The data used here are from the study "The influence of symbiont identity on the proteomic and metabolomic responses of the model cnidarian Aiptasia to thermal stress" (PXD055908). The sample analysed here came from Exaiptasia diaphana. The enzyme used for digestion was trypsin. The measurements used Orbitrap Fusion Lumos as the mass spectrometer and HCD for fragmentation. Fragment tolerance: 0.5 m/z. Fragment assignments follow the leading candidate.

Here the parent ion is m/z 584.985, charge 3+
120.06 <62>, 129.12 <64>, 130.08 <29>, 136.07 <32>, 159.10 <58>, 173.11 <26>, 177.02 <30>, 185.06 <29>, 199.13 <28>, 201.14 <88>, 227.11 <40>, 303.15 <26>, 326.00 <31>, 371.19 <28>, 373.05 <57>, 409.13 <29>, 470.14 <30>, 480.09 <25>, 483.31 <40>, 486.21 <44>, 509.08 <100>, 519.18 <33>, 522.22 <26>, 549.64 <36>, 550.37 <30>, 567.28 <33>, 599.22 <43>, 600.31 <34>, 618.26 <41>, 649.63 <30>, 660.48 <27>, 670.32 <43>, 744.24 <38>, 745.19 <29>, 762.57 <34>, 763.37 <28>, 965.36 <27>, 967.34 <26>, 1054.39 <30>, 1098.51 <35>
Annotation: y6 at 744.24, y9 +PE[Carbamidomethyl]A at 1098.51, y9 2+ at 549.64, y11 2+ +VT at 649.63, y13 2+ +PE at 762.57, y13 3+ at 509.08, b3 +DLP at 326.00, b8 2+ at 470.14, a2 at 201.14
First choice: DLPEVTPE[Carbamidomethyl]ALEQVKK
How sure: 30%
Alternative assignments: DLPEVTPEALE[Carbamidomethyl]QVKK (prob. 5%); another sequence or form (prob. 65%)